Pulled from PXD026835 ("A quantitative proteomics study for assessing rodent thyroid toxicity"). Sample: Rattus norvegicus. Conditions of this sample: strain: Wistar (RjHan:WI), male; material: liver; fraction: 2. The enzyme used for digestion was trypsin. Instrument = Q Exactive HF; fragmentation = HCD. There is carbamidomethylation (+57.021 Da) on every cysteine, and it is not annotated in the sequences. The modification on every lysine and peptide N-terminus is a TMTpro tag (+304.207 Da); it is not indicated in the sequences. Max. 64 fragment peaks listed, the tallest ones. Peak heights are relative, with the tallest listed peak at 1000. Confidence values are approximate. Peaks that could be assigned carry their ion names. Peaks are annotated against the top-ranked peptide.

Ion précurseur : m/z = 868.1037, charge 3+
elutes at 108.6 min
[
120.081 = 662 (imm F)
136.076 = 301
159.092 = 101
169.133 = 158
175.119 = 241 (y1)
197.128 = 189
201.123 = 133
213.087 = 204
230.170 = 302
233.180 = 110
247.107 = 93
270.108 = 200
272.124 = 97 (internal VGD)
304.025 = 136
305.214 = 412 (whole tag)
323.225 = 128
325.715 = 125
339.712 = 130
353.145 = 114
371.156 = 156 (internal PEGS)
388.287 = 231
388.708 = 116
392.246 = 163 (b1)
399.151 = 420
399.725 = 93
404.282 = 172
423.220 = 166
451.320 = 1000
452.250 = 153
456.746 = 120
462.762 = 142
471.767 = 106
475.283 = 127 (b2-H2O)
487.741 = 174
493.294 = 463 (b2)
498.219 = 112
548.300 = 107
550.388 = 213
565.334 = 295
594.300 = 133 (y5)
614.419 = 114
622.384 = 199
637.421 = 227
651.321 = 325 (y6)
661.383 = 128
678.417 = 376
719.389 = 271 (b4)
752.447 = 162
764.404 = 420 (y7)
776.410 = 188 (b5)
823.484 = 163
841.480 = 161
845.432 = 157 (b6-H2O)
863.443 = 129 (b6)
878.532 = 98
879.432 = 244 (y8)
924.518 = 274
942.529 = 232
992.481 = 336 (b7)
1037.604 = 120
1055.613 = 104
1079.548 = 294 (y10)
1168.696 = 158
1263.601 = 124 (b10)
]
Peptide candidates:
1. STPEGSEVGDFLSLDLGGTNFR	almost certain
Modifications: only the fixed ones; Chemical formula: C107[13C]7H177N27[15N]2O40; Intensity explained: 37%; Bond coverage: 13 of 21; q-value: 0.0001; Order not fixed by the main ion series: P3-E4, V8-D10, F11-L12, S13-L14, G18-F21